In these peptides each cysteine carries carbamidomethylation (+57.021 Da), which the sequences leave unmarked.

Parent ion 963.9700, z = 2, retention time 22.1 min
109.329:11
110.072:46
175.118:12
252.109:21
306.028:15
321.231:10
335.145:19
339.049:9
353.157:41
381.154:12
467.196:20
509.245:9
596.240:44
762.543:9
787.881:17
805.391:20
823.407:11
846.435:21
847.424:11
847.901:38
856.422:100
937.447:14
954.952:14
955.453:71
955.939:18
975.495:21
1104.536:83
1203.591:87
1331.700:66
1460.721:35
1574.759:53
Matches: {"SQHNEKVEENSTLQQR": 0.99}
Mass error: +3.3 ppm; Explained intensity: 90%; Backbone bonds with an ion: 9 of 15; Taxon: Homo sapiens; Neutral mass: 1925.925 Da
Peaks accounted for:
109.329:11 (n/a)
110.072:46 (imm H)
175.118:12 (y1+)
252.109:21 (HN internal)
306.028:15 (n/a)
321.231:10 (n/a)
335.145:19 (b3-H2O+)
339.049:9 (n/a)
353.157:41 (b3+)
381.154:12 (n/a)
467.196:20 (b4+)
509.245:9 (HNEK internal)
596.240:44 (b5+)
762.543:9 (n/a)
787.881:17 (y13++)
805.391:20 (b7-H2O+)
823.407:11 (b7+)
846.435:21 (y7+)
847.424:11 (y14-H2O++)
847.901:38 (y14-NH3++)
856.422:100 (y14++)
937.447:14 (n/a)
954.952:14 (precursor-H2O++)
955.453:71 (precursor-NH3++)
955.939:18 (n/a)
975.495:21 (y8+)
1104.536:83 (y9+)
1203.591:87 (y10+)
1331.700:66 (y11+)
1460.721:35 (y12+)
1574.759:53 (y13+)

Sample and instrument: Organism of origin: Homo sapiens. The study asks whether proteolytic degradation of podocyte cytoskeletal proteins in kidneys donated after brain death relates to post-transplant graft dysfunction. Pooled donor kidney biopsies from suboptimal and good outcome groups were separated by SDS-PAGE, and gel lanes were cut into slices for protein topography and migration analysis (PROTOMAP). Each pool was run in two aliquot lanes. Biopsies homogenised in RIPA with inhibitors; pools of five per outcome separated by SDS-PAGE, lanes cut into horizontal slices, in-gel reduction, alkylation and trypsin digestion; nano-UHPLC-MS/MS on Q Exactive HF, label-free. Conditions of this sample: run type: fraction series; material: kidney cortex biopsy, pooled; fraction: gel slice 06. The digest was prepared with trypsin. Instrument used: Q Exactive HF.